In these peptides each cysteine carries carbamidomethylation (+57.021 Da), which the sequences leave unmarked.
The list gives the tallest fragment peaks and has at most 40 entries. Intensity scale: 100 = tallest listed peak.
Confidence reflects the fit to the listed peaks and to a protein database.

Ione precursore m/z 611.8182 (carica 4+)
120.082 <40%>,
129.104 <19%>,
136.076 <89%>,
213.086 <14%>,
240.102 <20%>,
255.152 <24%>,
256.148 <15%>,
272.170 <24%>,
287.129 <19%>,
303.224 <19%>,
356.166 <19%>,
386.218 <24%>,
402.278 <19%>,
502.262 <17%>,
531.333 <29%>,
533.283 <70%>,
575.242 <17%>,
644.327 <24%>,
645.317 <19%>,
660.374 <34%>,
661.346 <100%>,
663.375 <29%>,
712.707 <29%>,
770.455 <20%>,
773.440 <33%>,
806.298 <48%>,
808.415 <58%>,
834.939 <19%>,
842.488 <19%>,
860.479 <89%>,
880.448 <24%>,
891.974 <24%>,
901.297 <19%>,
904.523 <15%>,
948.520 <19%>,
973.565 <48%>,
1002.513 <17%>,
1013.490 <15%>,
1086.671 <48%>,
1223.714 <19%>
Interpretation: YQQELNESQTHLLSLEEVKR
Estimated confidence: 0.99
PTMs: none
Explained intensity: 40%
Bond coverage: 11 of 19
Measured neutral mass: 2443.244 Da
Stretches of unproven order: Y1-E4, E7-T10, V18-R20
Annotation:
120.082 <40%> none,
129.104 <19%> none,
136.076 <89%> immonium Y,
213.086 <14%> none,
240.102 <20%> none,
255.152 <24%> none,
256.148 <15%> none,
272.170 <24%> none,
287.129 <19%> none,
303.224 <19%> none,
356.166 <19%> none,
386.218 <24%> none,
402.278 <19%> y3,
502.262 <17%> none,
531.333 <29%> y4,
533.283 <70%> none,
575.242 <17%> none,
644.327 <24%> none,
645.317 <19%> none,
660.374 <34%> y5,
661.346 <100%> none,
663.375 <29%> none,
712.707 <29%> none,
770.455 <20%> none,
773.440 <33%> y6,
806.298 <48%> none,
808.415 <58%> none,
834.939 <19%> y14++,
842.488 <19%> y7-H2O,
860.479 <89%> y7,
880.448 <24%> none,
891.974 <24%> y15++,
901.297 <19%> none,
904.523 <15%> none,
948.520 <19%> y16++,
973.565 <48%> y8,
1002.513 <17%> none,
1013.490 <15%> b17-NH3++,
1086.671 <48%> y9,
1223.714 <19%> y10

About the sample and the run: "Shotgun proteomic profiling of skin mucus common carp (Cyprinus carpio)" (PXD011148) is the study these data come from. organism=Cyprinus carpio. Enzyme used for proteolysis: trypsin. Tandem mass spectra were obtained on TripleTOF 5600.